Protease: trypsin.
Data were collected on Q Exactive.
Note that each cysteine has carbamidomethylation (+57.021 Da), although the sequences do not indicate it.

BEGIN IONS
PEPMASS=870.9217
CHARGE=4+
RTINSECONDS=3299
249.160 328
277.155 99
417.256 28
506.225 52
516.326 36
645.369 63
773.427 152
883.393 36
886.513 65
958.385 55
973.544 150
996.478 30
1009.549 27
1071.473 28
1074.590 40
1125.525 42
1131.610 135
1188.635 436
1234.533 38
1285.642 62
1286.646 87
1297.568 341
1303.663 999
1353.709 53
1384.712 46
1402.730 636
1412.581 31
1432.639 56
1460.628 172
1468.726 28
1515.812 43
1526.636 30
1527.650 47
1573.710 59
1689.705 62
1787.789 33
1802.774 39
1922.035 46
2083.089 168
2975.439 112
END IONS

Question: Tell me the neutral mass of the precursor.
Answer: Applying (m/z − 1.00728) × 4 yields 3479.658 Da.

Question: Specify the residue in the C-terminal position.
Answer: R (arginine).

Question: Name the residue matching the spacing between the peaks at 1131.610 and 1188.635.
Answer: With a residue mass of 57.021, glycine (G) matches the gap of 57.025.

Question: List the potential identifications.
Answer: YLNDPEIYNHELEGDYIVN(+0.98)GGTSIQEVNKR (confidence 99%)

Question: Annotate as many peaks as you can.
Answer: 417.26: y3; 516.33: y4; 645.37: y5; 773.43: y6; 886.51: y7; 973.54: y8; 1074.59: y9; 1131.61: y10; 1188.64: y11; 1303.66: y12; 1402.73: y13; 1515.81: y14; 2975.44: y26; 277.16: b2; 506.23: b4; 1802.77: b15; 1285.64: y12-H2O; 1286.65: y12-NH3; 1384.71: y13-H2O; 249.16: a2

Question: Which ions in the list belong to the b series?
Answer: b2, b4 and b15.

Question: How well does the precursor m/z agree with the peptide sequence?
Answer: Referenced to the computed m/z of 870.9193, the error is +2.8 ppm.